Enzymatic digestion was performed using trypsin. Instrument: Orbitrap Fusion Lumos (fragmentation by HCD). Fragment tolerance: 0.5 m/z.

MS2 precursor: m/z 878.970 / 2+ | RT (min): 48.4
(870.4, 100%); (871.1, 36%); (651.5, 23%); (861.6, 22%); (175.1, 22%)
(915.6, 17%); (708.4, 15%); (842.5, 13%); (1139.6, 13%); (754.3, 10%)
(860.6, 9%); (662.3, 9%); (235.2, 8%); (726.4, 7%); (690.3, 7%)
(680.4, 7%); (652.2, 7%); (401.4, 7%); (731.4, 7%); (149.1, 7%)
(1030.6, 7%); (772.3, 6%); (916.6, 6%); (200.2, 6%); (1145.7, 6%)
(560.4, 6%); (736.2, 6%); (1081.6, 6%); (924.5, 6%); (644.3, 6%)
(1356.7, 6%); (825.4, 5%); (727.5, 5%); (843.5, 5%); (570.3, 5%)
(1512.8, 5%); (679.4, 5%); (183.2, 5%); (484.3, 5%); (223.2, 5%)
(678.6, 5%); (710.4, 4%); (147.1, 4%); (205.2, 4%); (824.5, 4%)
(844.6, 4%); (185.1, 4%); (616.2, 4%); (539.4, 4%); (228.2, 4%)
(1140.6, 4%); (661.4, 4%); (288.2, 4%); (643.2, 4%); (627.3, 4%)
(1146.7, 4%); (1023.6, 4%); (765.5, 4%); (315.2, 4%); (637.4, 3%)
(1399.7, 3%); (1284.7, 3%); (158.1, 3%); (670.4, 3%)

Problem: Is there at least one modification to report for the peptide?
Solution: Modifications to report: none.

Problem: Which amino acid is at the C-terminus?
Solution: Arginine, i.e. R.

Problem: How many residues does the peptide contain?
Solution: It has 15 residues.

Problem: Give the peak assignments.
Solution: 158.1 y1-NH3 | 175.1 y1 | 200.2 a2 | 228.2 b2 | 288.2 y2 | 401.4 y3 | 651.5 y11 2+ | 710.4 b6-NH3 | 731.4 y6 | 765.5 y13 2+ | 824.5 b7-H2O | 825.4 b7-NH3 | 842.5 b7 | 843.5 b7 iso1 | 870.4 parent-H2O 2+ | 915.6 y8 | 916.6 y8 iso1 | 1030.6 y9 | 1145.7 y10 | 1146.7 y10 iso1 | 1284.7 y11-NH3 | 1356.7 b12 | 1399.7 y12-NH3 | 1512.8 y13-NH3

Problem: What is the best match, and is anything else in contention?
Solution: QVLDRDDAISNELLR 99%

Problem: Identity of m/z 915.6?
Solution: The annotation at m/z 915.6 is y8, which stands for the last 8 residues (AISNELLR), charge 1+.

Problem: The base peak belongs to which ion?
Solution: The peak at m/z 870.4 is the ion parent-H2O 2+, which here means the whole peptide after loss of water.

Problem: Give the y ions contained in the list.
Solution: y1, y2, y3, y6, y8, y9, y10, y11 and y13.

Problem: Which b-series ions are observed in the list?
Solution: b2, b7 and b12.